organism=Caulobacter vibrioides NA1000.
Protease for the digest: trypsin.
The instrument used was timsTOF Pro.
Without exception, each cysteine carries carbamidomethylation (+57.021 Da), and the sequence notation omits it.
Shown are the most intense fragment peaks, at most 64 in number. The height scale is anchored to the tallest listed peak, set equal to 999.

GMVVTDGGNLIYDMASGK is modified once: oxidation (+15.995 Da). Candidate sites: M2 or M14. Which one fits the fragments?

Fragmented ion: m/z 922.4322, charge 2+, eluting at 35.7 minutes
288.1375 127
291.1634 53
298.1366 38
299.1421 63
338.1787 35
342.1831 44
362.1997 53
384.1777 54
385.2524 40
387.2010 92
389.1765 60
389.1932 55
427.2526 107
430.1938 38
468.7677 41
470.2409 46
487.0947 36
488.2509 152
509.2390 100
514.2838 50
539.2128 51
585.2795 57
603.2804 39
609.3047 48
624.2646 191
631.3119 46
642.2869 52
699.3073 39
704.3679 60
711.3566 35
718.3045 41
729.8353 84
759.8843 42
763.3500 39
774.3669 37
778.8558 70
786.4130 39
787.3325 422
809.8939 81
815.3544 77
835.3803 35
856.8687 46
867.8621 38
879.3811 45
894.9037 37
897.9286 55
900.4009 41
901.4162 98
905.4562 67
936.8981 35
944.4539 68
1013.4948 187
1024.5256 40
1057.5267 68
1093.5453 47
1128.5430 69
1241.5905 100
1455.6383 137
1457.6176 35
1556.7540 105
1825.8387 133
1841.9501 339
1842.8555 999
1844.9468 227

Modified at M14: GMVVTDGGNLIYDM[+15.9949]ASGK. The ion evidence from y6 at 624.2646, y7 at 787.3325 and y9 at 1013.4948 matches a modified M14 and not a modification on M2.

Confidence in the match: 0.99
Peaks accounted for:
288.1375  b3
291.1634  y3
362.1997  y4
387.2010  b4
470.2409  b5-H2O
488.2509  b5
509.2390  y5
539.2128  int IYDM[+15.9949]
585.2795  b6-H2O
603.2804  b6
624.2646  y6
642.2869  b7-H2O
699.3073  b8-H2O
778.8558  y15^2
787.3325  y7
900.4009  y8
944.4539  b10
1013.4948  y9
1057.5267  b11
1241.5905  y12
1556.7540  y15